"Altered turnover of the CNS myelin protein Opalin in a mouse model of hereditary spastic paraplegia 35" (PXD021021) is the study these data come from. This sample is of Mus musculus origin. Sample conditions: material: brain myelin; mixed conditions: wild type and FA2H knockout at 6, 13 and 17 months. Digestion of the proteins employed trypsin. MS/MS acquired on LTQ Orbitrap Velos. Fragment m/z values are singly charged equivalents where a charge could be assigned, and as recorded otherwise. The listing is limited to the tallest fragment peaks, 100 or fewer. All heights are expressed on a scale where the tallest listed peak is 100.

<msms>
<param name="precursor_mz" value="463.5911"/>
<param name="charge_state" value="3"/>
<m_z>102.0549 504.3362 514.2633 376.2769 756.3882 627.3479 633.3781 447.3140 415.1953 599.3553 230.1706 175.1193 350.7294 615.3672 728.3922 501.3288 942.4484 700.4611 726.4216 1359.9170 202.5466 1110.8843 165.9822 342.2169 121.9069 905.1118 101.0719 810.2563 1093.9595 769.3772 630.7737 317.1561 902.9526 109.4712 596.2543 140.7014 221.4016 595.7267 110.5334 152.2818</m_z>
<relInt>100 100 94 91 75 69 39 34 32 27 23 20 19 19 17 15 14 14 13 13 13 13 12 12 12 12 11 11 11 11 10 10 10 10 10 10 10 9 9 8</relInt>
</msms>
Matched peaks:
mz,ion
102.0549,immonium E
230.1706,cleaved tag
376.2769,y1
415.1953,b3
447.3140,y2
504.3362,y3
514.2633,b4
599.3553,a5
615.3672,y4-H2O
627.3479,b5
633.3781,y4
728.3922,a6
756.3882,b6
942.4484,b8
Peptide matches:
1) REEVLEEGAK[+229.1629] - high
Chemical formula: C56[13C]4H102N15[15N]O21; Theoretical neutral mass: 1387.7510 Da; Error: +0.3 ppm; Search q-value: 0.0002; Taxon: Mus musculus; Order not fixed by the main ion series: R1-E3